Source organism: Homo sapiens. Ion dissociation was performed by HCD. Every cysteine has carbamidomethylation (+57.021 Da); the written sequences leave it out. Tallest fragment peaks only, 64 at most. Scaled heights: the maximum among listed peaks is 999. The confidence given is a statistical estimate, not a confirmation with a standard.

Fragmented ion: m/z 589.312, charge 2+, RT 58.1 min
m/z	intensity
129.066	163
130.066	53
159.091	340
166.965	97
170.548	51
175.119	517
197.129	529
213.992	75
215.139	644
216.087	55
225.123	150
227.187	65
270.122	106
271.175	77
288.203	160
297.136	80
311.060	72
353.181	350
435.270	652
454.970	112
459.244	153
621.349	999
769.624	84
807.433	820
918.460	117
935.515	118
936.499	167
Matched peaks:
y1	175.12
y2	288.20
y3	435.27
y4	621.35
y5	807.43
y2-NH3	271.18
y6-NH3	918.46
b2-H2O	225.12
b3-H2O	353.18
a2	215.14
immonium W	159.09
First choice: EIQWWFLR - 0.99
Mods: none
Formula: C59H80N14O12
Share of listed intensity explained: 71%
Cleavages seen: 5 of 7
From protein: V-set and transmembrane domain-containing protein 2A (VSTM2A, Q8TAG5)
Protein's organism: Homo sapiens